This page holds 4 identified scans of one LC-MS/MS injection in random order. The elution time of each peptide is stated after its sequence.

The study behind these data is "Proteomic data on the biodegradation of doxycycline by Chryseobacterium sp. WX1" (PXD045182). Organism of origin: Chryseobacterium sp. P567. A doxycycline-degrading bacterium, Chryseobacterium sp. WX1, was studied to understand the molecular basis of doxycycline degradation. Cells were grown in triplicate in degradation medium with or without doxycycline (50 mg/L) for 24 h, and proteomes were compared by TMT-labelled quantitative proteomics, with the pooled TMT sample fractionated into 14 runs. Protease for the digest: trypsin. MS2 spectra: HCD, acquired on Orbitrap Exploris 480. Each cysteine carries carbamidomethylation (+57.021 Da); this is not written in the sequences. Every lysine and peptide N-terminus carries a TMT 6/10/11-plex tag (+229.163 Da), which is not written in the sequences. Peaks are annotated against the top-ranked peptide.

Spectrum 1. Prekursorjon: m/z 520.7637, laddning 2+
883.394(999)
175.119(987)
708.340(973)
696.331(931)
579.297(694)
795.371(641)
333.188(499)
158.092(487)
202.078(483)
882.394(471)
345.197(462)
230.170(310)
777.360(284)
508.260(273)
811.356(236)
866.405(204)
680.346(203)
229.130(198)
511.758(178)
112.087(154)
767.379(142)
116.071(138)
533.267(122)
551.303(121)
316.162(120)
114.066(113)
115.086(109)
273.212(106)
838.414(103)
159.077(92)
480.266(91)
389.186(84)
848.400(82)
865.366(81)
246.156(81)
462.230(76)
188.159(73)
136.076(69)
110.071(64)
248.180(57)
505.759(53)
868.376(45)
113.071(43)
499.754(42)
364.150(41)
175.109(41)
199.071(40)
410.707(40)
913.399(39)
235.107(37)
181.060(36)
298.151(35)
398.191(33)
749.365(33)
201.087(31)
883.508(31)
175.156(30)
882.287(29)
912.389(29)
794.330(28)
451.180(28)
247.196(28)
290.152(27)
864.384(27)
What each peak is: 175.119 is y(1), 246.156 is y(2), 333.188 is y(3), 462.230 is y(4), 533.267 is y(5), 696.331 is y(6), 345.197 is b(1), 508.260 is b(2), 579.297 is b(3), 708.340 is b(4), 795.371 is b(5), 866.405 is b(6), 158.092 is y(1)-NH3, 229.130 is y(2)-NH3, 316.162 is y(3)-NH3, 777.360 is b(5)-H2O, 848.400 is b(6)-H2O, 480.266 is a(2), 551.303 is a(3), 680.346 is a(4), 767.379 is a(5), 838.414 is a(6), 511.758 is precursor-H2O^2, 159.077 is internal-SA, 201.087 is internal-AE, 235.107 is internal-YA, 364.150 is internal-YAE, 451.180 is internal-YAES, 112.087 is imm. R-NH3, 136.076 is imm. Y, 230.170 is intact tag
Peptide candidates:
1. DYAESAR, near certain, 99%
tR = 11.4 min

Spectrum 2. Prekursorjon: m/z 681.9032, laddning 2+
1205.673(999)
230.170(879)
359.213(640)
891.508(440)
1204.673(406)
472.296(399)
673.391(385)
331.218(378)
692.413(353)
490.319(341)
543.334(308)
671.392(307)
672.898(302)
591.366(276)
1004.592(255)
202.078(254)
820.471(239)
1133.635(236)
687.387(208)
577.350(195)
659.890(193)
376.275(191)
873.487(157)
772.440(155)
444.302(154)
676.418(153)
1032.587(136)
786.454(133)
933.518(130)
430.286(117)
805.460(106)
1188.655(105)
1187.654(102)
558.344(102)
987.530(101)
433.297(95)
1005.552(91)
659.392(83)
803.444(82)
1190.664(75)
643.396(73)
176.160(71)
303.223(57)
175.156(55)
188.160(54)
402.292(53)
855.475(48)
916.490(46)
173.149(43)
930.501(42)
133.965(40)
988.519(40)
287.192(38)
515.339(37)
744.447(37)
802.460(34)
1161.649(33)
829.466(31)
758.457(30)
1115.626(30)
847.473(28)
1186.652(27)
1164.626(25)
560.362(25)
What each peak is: 376.275 is y(1), 433.297 is y(2), 490.319 is y(3), 591.366 is y(4), 692.413 is y(5), 820.471 is y(6), 891.508 is y(7), 1004.592 is y(8), 359.213 is b(1), 472.296 is b(2), 543.334 is b(3), 671.392 is b(4), 772.440 is b(5), 873.487 is b(6), 930.501 is b(7), 987.530 is b(8), 802.460 is y(6)-H2O, 803.444 is y(6)-NH3, 855.475 is b(6)-H2O, 331.218 is a(1), 444.302 is a(2), 515.339 is a(3), 643.396 is a(4), 744.447 is a(5), 672.898 is precursor-H2O^2, 673.391 is precursor-NH3^2, 230.170 is intact tag
Peptide candidates:
1. EIAQTTGGK, near certain, 99%
tR = 17.7 min

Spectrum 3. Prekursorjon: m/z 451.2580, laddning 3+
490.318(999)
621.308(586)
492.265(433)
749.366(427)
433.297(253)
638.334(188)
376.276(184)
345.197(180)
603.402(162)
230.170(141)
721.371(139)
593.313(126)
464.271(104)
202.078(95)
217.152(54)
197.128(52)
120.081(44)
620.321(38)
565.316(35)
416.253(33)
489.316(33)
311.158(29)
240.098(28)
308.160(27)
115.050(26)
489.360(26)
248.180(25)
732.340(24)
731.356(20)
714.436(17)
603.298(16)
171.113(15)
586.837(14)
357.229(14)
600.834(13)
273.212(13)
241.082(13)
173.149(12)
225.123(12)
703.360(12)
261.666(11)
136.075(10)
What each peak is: 376.276 is y(1), 433.297 is y(2), 217.152 is y(2)^2, 490.318 is y(3), 603.402 is y(4), 345.197 is b(1), 492.265 is b(2), 621.308 is b(3), 749.366 is b(4), 714.436 is y(5)-NH3, 603.298 is b(3)-H2O, 731.356 is b(4)-H2O, 732.340 is b(4)-NH3, 464.271 is a(2), 593.313 is a(3), 721.371 is a(4), 115.050 is internal-GG, 171.113 is internal-LG, 120.081 is imm. F, 230.170 is intact tag
Peptide candidates:
1. DFEQLGGK, near certain, 99%
tR = 28.4 min

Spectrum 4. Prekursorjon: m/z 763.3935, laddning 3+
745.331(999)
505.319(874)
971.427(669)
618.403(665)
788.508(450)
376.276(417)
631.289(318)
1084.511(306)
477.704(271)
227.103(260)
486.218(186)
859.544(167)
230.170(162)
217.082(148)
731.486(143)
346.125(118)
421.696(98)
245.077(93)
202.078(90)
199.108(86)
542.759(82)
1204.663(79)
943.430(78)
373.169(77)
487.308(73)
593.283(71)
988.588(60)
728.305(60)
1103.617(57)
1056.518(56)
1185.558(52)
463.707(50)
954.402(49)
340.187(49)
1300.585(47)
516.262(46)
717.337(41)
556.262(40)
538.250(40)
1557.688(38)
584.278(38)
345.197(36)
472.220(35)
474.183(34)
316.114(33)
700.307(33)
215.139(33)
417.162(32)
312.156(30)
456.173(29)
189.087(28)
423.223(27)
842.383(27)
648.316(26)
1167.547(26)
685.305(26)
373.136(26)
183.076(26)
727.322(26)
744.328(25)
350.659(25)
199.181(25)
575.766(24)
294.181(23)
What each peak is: 376.276 is y(1), 505.319 is y(2), 618.403 is y(3), 731.486 is y(4), 788.508 is y(5), 859.544 is y(6), 988.588 is y(7), 1103.617 is y(8), 1204.663 is y(9), 345.197 is b(1), 516.262 is b(3), 631.289 is b(4), 745.331 is b(5), 842.383 is b(6), 971.427 is b(7), 1084.511 is b(8), 1185.558 is b(9), 1300.585 is b(10), 1557.688 is b(13), 487.308 is y(2)-H2O, 727.322 is b(5)-H2O, 728.305 is b(5)-NH3, 954.402 is b(7)-NH3, 1167.547 is b(9)-H2O, 717.337 is a(5), 943.430 is a(7), 1056.518 is a(8), 189.087 is internal-TD-CO, 199.108 is internal-PE-CO, 215.139 is internal-IT, 217.082 is internal-TD, 227.103 is internal-PE, 245.077 is internal-DE, 316.114 is internal-DEA, 340.187 is internal-PEI, 346.125 is internal-TDE, 373.136 is internal-DEAG, 417.162 is internal-TDEA, 456.173 is internal-DNPE, 556.262 is internal-PEITD, 685.305 is internal-PEITDE, 230.170 is intact tag
Peptide candidates:
1. DGNDNPEITDEAGLIEK, near certain, 99%
tR = 32.2 min